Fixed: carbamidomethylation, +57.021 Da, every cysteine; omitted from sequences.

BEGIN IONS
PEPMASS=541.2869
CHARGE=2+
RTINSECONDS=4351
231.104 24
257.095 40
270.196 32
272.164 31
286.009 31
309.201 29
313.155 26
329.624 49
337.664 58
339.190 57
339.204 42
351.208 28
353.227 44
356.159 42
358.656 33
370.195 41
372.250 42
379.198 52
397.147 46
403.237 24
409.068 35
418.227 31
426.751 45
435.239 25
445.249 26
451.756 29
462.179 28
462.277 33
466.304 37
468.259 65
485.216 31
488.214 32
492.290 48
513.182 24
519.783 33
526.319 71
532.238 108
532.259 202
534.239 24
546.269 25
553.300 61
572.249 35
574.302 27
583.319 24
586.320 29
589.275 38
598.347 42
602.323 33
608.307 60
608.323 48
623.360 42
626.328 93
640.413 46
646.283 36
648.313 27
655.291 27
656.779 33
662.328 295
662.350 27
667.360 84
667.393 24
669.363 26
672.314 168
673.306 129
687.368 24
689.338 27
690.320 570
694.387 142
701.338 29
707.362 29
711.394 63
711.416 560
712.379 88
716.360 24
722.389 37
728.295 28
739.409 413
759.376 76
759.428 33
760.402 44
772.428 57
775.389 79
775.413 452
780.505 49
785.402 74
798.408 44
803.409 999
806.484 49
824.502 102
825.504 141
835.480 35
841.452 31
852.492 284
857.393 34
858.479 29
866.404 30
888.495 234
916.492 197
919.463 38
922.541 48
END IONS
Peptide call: RIM(+15.99)DGTLLF (confidence 0.99)
Calculated mass: 1080.5638 Da
Share of listed intensity explained: 52%
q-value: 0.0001
From protein: Uncharacterized protein C18G6.01c (SPAC18G6.01c, Q10102)
Position in protein: 251-259
Annotation: b2 270.196; b3-CH4SO 353.227; b4-CH4SO 468.259; b4 532.259; b5-NH3 572.249; b5 589.275; b6-CH4SO 626.328; a6 662.328; b6-H2O 672.314; b6-NH3 673.306; b6 690.320; b7-CH4SO 739.409; a7 775.413; b7-H2O 785.402; b7 803.409; b8-CH4SO 852.492; a8 888.495; b8 916.492

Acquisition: Sample origin: Schizosaccharomyces pombe 927. Conditions of this sample: material: mitochondria; extract: anti-cMyc immunoprecipitate. For digestion, trypsin was used. The data come from timsTOF Pro.